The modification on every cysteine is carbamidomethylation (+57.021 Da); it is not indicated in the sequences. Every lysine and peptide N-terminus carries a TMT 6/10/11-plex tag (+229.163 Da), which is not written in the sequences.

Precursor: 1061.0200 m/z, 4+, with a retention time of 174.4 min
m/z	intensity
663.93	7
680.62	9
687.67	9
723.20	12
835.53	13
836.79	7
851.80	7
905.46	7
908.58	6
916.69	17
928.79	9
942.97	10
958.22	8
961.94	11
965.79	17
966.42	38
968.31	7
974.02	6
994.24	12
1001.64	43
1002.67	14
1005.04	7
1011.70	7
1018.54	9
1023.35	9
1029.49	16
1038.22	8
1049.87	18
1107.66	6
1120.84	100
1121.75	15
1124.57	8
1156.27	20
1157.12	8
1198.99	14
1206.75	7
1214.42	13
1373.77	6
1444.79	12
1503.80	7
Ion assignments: y7 = 966.42, y9 +AS = 1124.57, y20 2+ = 1120.84, y21 2+ +A = 1156.27, b10 = 1373.77, b11 +A = 1444.79, b14 2+ +EEE = 916.69, b16 2+ +VA = 1001.64, y9-NH3 = 1107.66
Possible peptides:
#1 EVTVQEEEEAAEEEVAPADESLFDGALASVDAFSAK, probability 60%
Precursor neutral mass: 4240.051 Da

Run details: Source organism: Paratrimastix pyriformis. The sample: material: cells; tmt channels: differential centrifugation subcellular fractions (LOPIT). Digestion: trypsin. Which instrument and fragmentation? Orbitrap Fusion and CID. Fragments were measured at unit resolution, so match them within 0.5 m/z.